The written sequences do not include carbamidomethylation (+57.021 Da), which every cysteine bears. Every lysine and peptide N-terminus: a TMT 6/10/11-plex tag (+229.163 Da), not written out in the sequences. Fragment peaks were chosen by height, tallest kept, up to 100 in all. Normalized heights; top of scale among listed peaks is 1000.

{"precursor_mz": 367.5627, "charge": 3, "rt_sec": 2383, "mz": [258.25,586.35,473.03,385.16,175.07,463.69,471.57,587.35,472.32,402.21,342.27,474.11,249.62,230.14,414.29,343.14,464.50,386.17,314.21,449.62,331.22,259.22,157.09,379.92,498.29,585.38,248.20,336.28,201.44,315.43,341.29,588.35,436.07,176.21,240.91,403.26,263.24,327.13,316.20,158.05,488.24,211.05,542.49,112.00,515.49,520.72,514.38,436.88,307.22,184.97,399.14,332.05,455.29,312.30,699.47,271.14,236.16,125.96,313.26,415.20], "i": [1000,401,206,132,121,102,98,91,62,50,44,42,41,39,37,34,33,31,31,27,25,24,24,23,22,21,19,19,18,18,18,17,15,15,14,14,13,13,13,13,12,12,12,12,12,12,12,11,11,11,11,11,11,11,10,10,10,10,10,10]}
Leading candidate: LAGDIARR
Est. probability: 0.98
Alternative assignments: -
PTMs: only the fixed ones
Formula: C44[13C]4H86N15[15N]O13
Calculated monoisotopic mass: 1099.6665 Da
Precursor error: -0.2 ppm
Cleavages seen: 6 of 7
Precursor neutral mass: 1099.666 Da
Fragment annotation: y(1)-H2O 157.09; y(1) 175.07; y(4)^2 258.25; y(2)-NH3 314.21; y(2) 331.22; y(7)^2 379.92; y(3)-NH3 385.16; y(3)-NH3 13C 386.17; y(3) 402.21; y(3) 13C 403.26; b(2) 414.29; b(2) 13C 415.20; b(7)^2 463.69; y(4)-NH3 498.29; b(4) 586.35; b(4) 13C 587.35

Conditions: The sample was taken from Pelagomonas calceolata. Sample details: strain: CCMP1756; material: cells; medium: Aquil synthetic seawater; mixed conditions: iron replete, deplete and resupply at high and low light, day and night, plus pooled reference; fraction: 10. Peptides were produced with trypsin as the protease. Instrument and fragmentation method: LTQ Orbitrap Velos, CID. Expect fragment mass errors of up to 0.5 m/z.